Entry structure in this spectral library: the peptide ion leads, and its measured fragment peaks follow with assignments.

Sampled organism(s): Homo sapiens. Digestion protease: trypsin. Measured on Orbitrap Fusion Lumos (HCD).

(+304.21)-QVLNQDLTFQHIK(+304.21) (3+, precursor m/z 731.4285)
110.0714 28 Imm-H
120.0809 14 Imm-F
136.0757 7
159.0916 5
178.4042 20
178.4109 40
221.1284 5
223.1551 8 int HI-CO
230.1701 11
233.1802 6
243.1087 6 int NQ
244.0928 6 int QD
249.0983 5
251.1503 6 int HI
305.2144 10 whole tag
323.2249 9
341.1092 5
351.2352 21 y_3^2+
358.1357 10 int NQD
406.2593 7
406.7525 8 y_4-NH3^2+
413.1932 5 int FQH
433.2732 32 b_1
444.2678 8
451.3204 100 y_1
471.2197 5 int LNQD
488.7995 5 y_5^2+
493.2685 7
501.7806 8
532.3419 43 b_2
548.3731 12
564.4045 59 y_2
580.3629 5
599.8413 6
600.3387 6
608.8467 6
609.3489 7
645.4260 44 b_3
676.3431 5
701.4633 46 y_3
725.7582 5 precursor-NH3^3+
759.4683 19 b_4
793.4476 6
811.5115 6 y_4-H2O
812.4983 12 y_4-NH3
814.9413 5 b_11^2+
815.4418 8 b_11^2+ 13C
829.5219 8 y_4
887.5275 12 b_5
976.5902 13 y_5
985.5278 5 b_6-NH3
1002.5539 45 b_6
1008.0604 7
1016.5718 11
1018.5748 10
1077.6372 8 y_6
1115.6383 11 b_7
1198.6733 6 b_8-H2O
1199.6771 8 b_8-H2O 13C
1216.6841 11 b_8
1346.7430 6
1364.7583 5
1491.8120 8 b_10
1492.8164 13 b_10 13C
P(correct): 99%

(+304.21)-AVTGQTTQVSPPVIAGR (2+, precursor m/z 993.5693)
110.4510 14
175.1189 21 y_1
178.4051 100
178.4118 76
230.1702 17
232.1403 9 y_2
233.1801 8
303.1774 12 y_3
305.2142 16 whole tag
348.2570 13 a_1
361.2189 8
376.2519 63 b_1
416.2621 9 y_4
451.3206 8
452.2833 16
475.3205 41 b_2
576.3684 22 b_3
633.3897 8 b_4
660.3675 10
692.4094 15 y_7-NH3
709.4355 52 y_7
761.4480 16 b_5
796.4674 28 y_8
862.4963 14 b_6
895.5362 9 y_9
963.5437 10 b_7
972.0565 14
985.0027 13
985.0657 17
1023.5932 8 y_10
1024.5970 10
1077.5603 7
1091.6019 15 b_8
1124.6422 11 y_11
1125.6432 18
1190.6694 21 b_9
1191.6721 22 b_9 13C
1225.6906 13 y_12
1226.6931 25
1260.6938 8
1277.7012 21 b_10
1278.7043 27 b_10 13C
1327.6537 11
1354.7505 10
1410.7676 17 y_14
1411.7719 40
1448.7041 9
1511.8163 24 y_15
1512.8192 62
1535.7373 21
1610.8835 11 y_16
1611.8876 47
1682.9257 11
1754.9569 8
1757.9650 14
1808.9766 9
1821.6232 8
1824.9952 31
1825.8424 15
1825.9932 71
1830.0049 49
1830.8572 15
1831.8610 18
1832.0122 74
P(correct): 99%

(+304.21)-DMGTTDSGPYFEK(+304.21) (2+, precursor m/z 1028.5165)
178.4070 100
178.4134 9
199.7862 2
230.1697 9
232.1765 2
233.1798 4
305.2141 6 whole tag
388.2865 2
420.2411 15 b_1
451.3197 21 y_1
551.2805 4 b_2
580.3624 11 y_2
608.3023 5 b_3
663.3644 1
681.3574 2 a_4
709.3519 4 b_4
727.4306 7 y_3
782.4027 2
803.4951 7
810.3613 14
831.4888 10
870.9178 2
890.4938 2 y_4
925.4244 15 b_6
929.5416 2
943.0231 2
976.4784 2
987.5445 12 y_5
996.0174 3
1006.4985 2
1012.4539 5 b_7
1019.5084 7 precursor-H2O^2+
1044.5646 9 y_6
1051.4712 2 b_8-H2O
1069.4766 8 b_8
1131.5978 19 y_7
1226.5845 5
1246.6871 32
1254.5776 3
1301.5975 5 a_10
1329.5935 5 b_10
1347.6775 3 y_9
1448.6880 3
1476.6556 5 b_11
1505.7333 4 y_11
1587.7007 2 b_12-H2O
1605.6958 6 b_12
1618.7666 2 y_12-H2O
1623.7157 2
1636.7827 5 y_12
1821.8793 6
1823.8389 3
1826.8553 3
1877.8746 3
1881.8759 2
1882.8892 2
1886.5309 2
1886.7046 2
1886.9347 2
1887.1372 1
1894.8840 9
1895.8790 16
1898.8849 8
1900.8944 13
P(correct): 99%